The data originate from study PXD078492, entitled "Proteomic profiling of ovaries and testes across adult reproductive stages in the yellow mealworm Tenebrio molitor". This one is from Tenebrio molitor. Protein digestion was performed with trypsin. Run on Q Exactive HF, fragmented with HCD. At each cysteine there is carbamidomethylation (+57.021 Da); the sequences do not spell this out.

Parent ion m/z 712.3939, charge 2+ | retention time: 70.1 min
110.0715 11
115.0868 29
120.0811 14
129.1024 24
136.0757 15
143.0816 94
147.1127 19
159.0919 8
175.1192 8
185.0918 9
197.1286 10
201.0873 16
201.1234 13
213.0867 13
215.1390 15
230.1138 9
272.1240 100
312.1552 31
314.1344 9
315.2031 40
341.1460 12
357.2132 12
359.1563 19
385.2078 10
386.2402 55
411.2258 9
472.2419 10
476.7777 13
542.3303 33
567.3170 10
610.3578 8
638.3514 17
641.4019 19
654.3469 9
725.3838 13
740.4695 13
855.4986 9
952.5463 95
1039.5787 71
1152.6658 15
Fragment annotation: 115.0868 a2; 129.1024 y1-18; 143.0816 b2; 147.1127 y1; 185.0918 internal SP; 201.0873 internal AE; 201.1234 y2-17; 213.0867 internal PD; 272.1240 b3; 312.1552 internal PDV; 315.2031 y3; 357.2132 a4; 385.2078 b4; 386.2402 y4; 411.2258 internal PDVV; 472.2419 b5; 476.7777 y10^2+; 542.3303 y6; 567.3170 internal PDVVGV; 641.4019 y7; 740.4695 y8; 855.4986 y9; 952.5463 y10; 1039.5787 y11; 1152.6658 y12
Best candidate: AAEISPDVVGVAPAK (99%)
Modified residues: none | Theoretical neutral mass: 1422.7718 Da | Source protein: Phosphatidylethanolamine-binding protein (GEV33_014089, A0A8J6L7F3) | Organism: Tenebrio molitor | Order not fixed by the main ion series: G10-V11, P13-A14